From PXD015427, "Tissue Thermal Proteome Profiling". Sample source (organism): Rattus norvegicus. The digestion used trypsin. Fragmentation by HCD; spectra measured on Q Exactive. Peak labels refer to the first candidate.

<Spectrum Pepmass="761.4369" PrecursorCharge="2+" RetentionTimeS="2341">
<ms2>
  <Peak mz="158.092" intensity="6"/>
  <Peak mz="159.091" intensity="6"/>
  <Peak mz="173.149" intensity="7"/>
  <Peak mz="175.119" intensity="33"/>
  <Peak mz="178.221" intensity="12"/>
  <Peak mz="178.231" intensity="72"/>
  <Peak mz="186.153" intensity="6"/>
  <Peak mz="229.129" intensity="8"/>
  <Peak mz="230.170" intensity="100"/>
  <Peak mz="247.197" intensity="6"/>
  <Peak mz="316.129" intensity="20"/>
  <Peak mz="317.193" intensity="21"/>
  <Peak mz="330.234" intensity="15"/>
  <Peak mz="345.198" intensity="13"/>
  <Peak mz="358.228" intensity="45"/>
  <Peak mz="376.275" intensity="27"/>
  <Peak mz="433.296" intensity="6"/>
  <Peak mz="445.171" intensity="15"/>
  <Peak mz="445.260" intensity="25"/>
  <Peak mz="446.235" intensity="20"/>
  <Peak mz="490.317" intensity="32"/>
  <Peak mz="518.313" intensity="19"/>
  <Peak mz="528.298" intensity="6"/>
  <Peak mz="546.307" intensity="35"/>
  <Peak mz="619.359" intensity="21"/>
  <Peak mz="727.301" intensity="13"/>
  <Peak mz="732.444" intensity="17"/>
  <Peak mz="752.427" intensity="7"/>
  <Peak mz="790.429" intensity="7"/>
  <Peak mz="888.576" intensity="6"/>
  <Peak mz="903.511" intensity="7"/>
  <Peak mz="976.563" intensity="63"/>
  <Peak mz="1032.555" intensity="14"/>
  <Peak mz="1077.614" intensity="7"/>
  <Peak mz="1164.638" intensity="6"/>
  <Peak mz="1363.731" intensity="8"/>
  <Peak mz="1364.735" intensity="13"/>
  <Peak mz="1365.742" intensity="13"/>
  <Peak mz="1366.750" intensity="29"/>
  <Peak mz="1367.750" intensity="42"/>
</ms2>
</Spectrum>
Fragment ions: 376.275 y1 +K(tmt) | 433.296 y2 +G | 490.317 y3 +G | 619.359 y4 +E | 732.444 y5 +L | 976.563 y7 +PF | 1077.614 y8 +T | 1164.638 y9 +S | 358.228 b1 +(tmt)-Q | 445.260 b2 +S | 546.307 b3 +T | 790.429 b5 +PF | 903.511 b6 +L | 1032.555 b7 +E | 528.298 b3-H2O | 330.234 a1 | 518.313 a3 | 752.427 parent-H2O++ | 230.170 intact tag
Shortlist:
#1 (tmt)-QSTPFLEGGK(tmt), 99%
Chemical formula: C63[13C]8H114N14[15N]2O20 | Theoretical neutral mass: 1520.8604 Da | Error: -0.8 ppm | Intensity explained: 55% | Protein match: Proline and serine rich 2 (Proser2, M0RAK0) | Neutral mass: 1520.859 Da